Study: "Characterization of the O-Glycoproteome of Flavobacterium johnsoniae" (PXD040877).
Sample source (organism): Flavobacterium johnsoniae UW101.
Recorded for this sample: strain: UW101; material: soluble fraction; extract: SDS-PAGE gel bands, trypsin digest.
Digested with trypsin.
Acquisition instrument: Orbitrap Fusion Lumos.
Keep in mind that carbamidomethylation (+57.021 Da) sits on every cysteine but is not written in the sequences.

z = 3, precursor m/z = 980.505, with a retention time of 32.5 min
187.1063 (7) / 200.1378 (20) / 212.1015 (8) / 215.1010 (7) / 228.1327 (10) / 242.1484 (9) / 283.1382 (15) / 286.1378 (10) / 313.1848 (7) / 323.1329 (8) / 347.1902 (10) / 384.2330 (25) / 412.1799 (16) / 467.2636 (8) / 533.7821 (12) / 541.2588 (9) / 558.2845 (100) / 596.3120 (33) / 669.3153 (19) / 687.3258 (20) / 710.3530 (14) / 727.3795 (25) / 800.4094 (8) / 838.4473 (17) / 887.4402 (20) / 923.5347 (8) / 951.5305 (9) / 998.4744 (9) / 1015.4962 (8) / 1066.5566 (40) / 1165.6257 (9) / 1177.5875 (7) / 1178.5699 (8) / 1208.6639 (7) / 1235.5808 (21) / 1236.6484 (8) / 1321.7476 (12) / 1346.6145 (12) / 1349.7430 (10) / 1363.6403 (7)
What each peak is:
  347.1902 y3
  558.2845 y5
  687.3258 y6
  800.4094 y7
  887.4402 y8
  1015.4962 y9
  1178.5699 y10
  1235.5808 y11
  1363.6403 y12
  228.1327 b2
  384.2330 b3
  596.3120 b5
  710.3530 b6
  838.4473 b7
  951.5305 b8
  1066.5566 b9
  533.7821 b9²⁺
  1165.6257 b10
  1349.7430 b12
  541.2588 y5-NH3
  669.3153 y6-H2O
  998.4744 y9-NH3
  1346.6145 y12-NH3
  467.2636 b8-H2O²⁺
  200.1378 a2
  923.5347 a8
  1321.7476 a12
  187.1063 internal-DV-CO
  212.1015 internal-PN
  215.1010 internal-DV
  242.1484 internal-LQ
  283.1382 internal-PNA
  286.1378 internal-DVA
  313.1848 internal-ALQ
  412.1799 internal-EPNA
Assignment: NIRPDNKIDVALQVQGYQSIEPNAEK - 99%
Chemical formula: C127H207N37O43
Calculated monoisotopic mass: 2938.5148 Da
Matched intensity: 91%
Bonds covered: 18 of 25
Order not fixed by the main ion series: N1-I2, P4-D5, A11-L12, Q13-V14, P22-N23, A24-K26